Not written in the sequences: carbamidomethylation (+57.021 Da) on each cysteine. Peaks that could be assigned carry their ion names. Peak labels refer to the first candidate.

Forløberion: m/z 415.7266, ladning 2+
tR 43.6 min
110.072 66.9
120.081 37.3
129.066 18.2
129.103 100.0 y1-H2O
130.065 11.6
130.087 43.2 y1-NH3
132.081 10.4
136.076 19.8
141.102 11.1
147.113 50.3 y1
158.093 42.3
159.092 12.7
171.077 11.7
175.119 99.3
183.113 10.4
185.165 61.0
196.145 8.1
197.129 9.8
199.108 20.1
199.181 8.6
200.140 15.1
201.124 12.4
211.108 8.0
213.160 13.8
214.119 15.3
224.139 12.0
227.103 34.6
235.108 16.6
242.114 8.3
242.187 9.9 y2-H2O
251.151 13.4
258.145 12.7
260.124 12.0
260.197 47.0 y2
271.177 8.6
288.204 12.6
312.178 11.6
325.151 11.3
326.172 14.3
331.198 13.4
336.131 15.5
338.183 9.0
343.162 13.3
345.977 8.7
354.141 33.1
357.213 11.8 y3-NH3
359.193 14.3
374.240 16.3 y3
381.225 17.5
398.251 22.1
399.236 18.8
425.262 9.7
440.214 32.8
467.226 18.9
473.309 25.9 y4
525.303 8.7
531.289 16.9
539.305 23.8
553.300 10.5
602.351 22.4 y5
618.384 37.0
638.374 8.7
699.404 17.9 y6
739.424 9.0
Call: MPEVNIK, probability 0.99
Modifications: none
Formula: C36H63N9O11S
Mass error: +2.3 ppm
Explained intensity: 25%
Bond coverage: 6 of 6
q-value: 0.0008
Neutral mass: 829.439 Da
Order not fixed by the main ion series: none

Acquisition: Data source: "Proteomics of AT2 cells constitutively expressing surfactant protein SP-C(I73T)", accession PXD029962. The specimen is from Mus musculus. The sample: strain: C57BL/6J; material: isolated lung alveolar type 2 cells; genotype: Sftpc I73T knock-in with Emc3 deletion in AT2 cells (I73T/CreERT;Emc3 flox/flox). The protease used was trypsin. The instrument in this experiment was Q Exactive HF; ions were fragmented by HCD.